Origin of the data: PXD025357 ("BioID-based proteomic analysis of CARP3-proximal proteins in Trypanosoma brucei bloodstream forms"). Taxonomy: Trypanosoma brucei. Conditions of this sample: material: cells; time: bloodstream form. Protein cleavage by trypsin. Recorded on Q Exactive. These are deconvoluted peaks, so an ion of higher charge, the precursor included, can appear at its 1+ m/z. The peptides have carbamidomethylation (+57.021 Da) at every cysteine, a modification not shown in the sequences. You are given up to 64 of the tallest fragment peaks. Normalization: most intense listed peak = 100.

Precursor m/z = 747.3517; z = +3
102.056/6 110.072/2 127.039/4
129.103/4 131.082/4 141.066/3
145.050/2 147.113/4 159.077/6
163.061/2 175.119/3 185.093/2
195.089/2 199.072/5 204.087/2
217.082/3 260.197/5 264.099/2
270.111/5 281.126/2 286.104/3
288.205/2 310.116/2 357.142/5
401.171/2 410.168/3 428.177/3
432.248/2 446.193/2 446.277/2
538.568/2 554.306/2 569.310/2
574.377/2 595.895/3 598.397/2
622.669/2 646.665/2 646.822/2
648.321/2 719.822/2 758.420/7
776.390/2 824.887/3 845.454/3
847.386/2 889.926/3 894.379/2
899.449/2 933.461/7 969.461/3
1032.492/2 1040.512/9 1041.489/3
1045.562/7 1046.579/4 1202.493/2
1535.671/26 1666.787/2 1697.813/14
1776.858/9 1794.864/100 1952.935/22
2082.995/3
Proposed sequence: ASESAPPSLRDEESSQHGDIK - 0.90
Precursor mass error: -0.9 ppm
Share of listed intensity explained: 65%
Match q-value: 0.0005
Protein match: Flagellar attachment zone protein 1 conserved domain-containing protein (1F7.250, Q586D0)
Protein's organism: Trypanosoma brucei
Order taken from the database: A1-S2, P7-Q16, G18-D19
Ion assignments: [(147.113, "y1"), (260.197, "y2"), (432.248, "y4"), (569.310, "y5"), (1697.813, "y15"), (1794.864, "y16"), (933.461, "y17^2"), (1952.935, "y18"), (1041.489, "y19^2"), (159.077, "b2"), (446.193, "b5"), (129.103, "y1-H2O"), (1776.858, "y16-H2O"), (1032.492, "y19-H2O^2"), (141.066, "b2-H2O"), (270.111, "b3-H2O"), (357.142, "b4-H2O"), (428.177, "b5-H2O"), (719.822, "b14-H2O^2"), (131.082, "a2"), (185.093, "internal PS"), (195.089, "internal HG"), (199.072, "internal SE-H2O"), (217.082, "internal SE"), (310.116, "internal HGD"), (102.056, "imm E"), (110.072, "imm H")]